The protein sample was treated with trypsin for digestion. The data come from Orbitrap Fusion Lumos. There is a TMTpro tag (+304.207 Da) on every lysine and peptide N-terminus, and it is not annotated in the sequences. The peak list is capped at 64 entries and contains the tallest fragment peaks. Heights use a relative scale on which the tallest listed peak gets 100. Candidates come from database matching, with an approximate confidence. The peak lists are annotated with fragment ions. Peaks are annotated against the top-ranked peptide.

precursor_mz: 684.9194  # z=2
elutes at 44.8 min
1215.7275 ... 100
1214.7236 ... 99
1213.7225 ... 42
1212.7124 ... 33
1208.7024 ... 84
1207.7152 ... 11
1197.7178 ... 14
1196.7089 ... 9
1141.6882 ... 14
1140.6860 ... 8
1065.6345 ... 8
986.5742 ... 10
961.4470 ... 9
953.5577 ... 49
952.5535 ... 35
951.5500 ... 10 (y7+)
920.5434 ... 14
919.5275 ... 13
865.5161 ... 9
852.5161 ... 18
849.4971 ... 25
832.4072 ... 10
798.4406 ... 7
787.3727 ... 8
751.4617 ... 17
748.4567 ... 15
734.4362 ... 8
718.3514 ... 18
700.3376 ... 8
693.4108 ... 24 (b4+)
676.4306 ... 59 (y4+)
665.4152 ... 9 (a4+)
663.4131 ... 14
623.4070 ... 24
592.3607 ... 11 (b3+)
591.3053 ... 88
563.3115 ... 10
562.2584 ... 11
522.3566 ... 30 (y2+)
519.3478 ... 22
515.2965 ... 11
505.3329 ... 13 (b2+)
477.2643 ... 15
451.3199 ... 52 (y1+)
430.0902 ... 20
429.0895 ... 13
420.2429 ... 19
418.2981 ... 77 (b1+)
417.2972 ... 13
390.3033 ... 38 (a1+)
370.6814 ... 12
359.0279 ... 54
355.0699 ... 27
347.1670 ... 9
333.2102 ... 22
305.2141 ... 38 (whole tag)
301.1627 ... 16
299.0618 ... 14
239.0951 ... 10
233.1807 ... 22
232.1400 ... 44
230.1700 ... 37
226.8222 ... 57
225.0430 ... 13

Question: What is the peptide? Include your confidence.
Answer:
  ISSTPGAK: 99%

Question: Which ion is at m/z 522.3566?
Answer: Ion: y2+. m/z: 522.3566. Corresponds to the last 2 residues (AK), charge 1+.

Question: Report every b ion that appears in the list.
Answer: b1, b2, b3 and b4.